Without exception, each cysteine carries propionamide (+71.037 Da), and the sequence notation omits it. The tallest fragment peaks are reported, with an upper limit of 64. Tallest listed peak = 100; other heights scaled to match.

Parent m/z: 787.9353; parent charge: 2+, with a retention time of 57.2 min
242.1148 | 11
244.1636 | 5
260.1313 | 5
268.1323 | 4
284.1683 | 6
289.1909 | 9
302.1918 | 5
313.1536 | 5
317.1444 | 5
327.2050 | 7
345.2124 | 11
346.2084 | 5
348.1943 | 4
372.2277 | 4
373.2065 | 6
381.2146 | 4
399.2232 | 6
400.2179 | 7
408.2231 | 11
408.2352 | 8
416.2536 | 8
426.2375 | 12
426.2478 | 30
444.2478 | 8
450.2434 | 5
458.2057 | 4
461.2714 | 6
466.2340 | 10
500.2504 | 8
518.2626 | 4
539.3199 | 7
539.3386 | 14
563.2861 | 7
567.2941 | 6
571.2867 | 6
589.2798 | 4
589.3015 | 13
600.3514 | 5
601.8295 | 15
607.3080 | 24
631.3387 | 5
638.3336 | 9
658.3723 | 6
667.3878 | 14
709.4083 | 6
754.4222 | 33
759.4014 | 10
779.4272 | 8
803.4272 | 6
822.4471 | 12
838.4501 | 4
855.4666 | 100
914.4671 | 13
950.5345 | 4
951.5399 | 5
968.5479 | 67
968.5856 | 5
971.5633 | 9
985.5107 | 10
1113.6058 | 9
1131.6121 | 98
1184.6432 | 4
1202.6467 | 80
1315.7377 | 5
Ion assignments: y3 289.1909; y4 426.2478; y5 539.3386; y6 667.3878; y7 754.4222; y8 855.4666; y9 968.5479; y10 1131.6121; y11 1202.6467; y11²⁺ 601.8295; y12 1315.7377; y12²⁺ 658.3723; b4 373.2065; b5 444.2478; b6 607.3080; y4-H2O 408.2352; y8-NH3 838.4501; y9-H2O 950.5345; y9-NH3 951.5399; y10-H2O 1113.6058; y11-H2O 1184.6432; b3-H2O 242.1148; b5-H2O 426.2375; b6-H2O 589.3015; b8-H2O 803.4272; a4 345.2124; parent-NH3²⁺ 779.4272; internal TSQ 317.1444; internal IAY 348.1943; internal QLHA 450.2434
Possible identities: {"ASTIAYLTSQLHAAK": "confident"}
Theoretical neutral mass: 1573.8464 Da
Precursor mass error: +6.1 ppm
Intensity explained: 73%
Protein match: Coiled-coil domain-containing protein 92 (CCDC92, Q53HC0)
Position in protein: 152-166
Organism: Homo sapiens
Observed mass: 1573.856 Da

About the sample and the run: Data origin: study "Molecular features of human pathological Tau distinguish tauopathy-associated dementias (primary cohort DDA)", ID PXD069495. The sample under study is from Homo sapiens. Conditions of this sample: material: cerebral cortex; clinical group: chronic traumatic encephalopathy; extract: sarkosyl-insoluble fraction. The protein sample was treated with trypsin for digestion. Spectra from timsTOF Pro.